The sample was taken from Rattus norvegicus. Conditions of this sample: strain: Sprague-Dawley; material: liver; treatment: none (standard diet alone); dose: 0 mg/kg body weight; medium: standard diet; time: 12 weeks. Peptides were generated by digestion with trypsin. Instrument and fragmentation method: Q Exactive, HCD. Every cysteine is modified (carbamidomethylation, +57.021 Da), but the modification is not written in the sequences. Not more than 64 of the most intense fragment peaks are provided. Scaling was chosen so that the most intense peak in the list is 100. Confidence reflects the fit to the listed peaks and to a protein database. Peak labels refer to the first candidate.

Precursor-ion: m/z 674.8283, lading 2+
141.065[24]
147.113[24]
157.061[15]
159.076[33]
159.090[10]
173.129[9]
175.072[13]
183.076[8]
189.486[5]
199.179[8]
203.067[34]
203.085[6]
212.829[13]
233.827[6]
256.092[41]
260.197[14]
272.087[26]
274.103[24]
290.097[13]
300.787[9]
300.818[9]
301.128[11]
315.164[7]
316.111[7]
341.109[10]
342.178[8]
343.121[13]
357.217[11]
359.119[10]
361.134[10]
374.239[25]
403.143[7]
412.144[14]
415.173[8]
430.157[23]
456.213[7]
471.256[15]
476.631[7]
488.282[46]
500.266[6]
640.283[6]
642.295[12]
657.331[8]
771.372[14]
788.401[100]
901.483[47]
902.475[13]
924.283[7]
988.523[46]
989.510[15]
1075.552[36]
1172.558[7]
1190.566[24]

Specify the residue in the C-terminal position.
Lysine (K).

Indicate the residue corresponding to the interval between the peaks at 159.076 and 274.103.
The gap equals 115.027 and corresponds to aspartate (D), which has a residue mass of 115.027.

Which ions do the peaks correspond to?
- 147.113: y1 +K
- 260.197: y2 +L
- 374.239: y3 +N
- 488.282: y4 +N
- 788.401: y6 +NW
- 901.483: y7 +I
- 988.523: y8 +S
- 1075.552: y9 +S
- 159.076: b2 +AS
- 274.103: b3 +D
- 361.134: b4 +S
- 471.256: y4-NH3
- 657.331: y5-NH3
- 771.372: y6-NH3
- 1172.558: y10-H2O
- 141.065: b2-H2O
- 256.092: b3-H2O
- 343.121: b4-H2O
- 430.157: b5-H2O
- 157.061: int. SS-H2O
- 175.072: int. SS
- 203.067: int. SD
- 272.087: int. SDS-H2O
- 290.097: int. SDS
- 301.128: int. NW
- 315.164: int. SIN
- 342.178: int. NNL
- 415.173: int. NWN
- 159.090: immonium W

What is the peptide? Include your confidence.
ASDSSINWNNLK [99%]

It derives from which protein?
Serotransferrin (Tf, P12346), residues 455 to 466 (not unique: other genes encoding it, 1).

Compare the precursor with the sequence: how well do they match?
+0.1 ppm, based on a calculated m/z of 674.8282.

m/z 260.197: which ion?
The peak at m/z 260.197 belongs to y2, i.e. the last 2 residues (LK), charge 1+.

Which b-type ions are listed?
b2, b3 and b4.